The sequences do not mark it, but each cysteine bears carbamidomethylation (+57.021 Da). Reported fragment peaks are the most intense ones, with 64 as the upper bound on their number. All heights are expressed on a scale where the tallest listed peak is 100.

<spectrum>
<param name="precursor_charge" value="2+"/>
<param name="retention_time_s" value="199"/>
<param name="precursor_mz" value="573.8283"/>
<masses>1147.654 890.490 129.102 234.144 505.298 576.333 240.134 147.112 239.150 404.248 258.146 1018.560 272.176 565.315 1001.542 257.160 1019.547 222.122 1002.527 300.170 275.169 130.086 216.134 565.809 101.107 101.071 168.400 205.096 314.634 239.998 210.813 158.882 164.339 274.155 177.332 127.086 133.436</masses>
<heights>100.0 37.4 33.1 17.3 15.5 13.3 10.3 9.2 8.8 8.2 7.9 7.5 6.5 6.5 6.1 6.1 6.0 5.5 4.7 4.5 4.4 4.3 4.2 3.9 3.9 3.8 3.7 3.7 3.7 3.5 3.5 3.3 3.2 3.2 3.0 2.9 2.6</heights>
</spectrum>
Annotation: [(147.11, "y1"), (234.14, "y2"), (404.25, "y4"), (505.30, "y5"), (576.33, "y6"), (890.49, "y9"), (1018.56, "y10"), (257.16, "b2"), (129.10, "y1-H2O"), (130.09, "y1-NH3"), (216.13, "y2-H2O"), (239.15, "b2-H2O"), (240.13, "b2-NH3"), (101.11, "a1"), (565.32, "prec-NH3 2+"), (258.15, "internal-GLS"), (101.07, "Q immonium")]
Putative peptide: KQSNLATGLSK
Est. probability: 0.99
Alternative assignments: -
Modified residues: none
Elemental formula: C48H87N15O17
Monoisotopic mass: 1145.6404 Da
Bond coverage: 7 of 10
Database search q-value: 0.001

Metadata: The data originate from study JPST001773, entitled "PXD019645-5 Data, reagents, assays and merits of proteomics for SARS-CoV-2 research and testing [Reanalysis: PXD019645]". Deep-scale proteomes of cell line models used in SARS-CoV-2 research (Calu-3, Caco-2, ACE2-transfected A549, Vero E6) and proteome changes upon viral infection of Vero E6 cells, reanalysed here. Digestion enzyme: trypsin. Acquisition instrument: Orbitrap Fusion Lumos.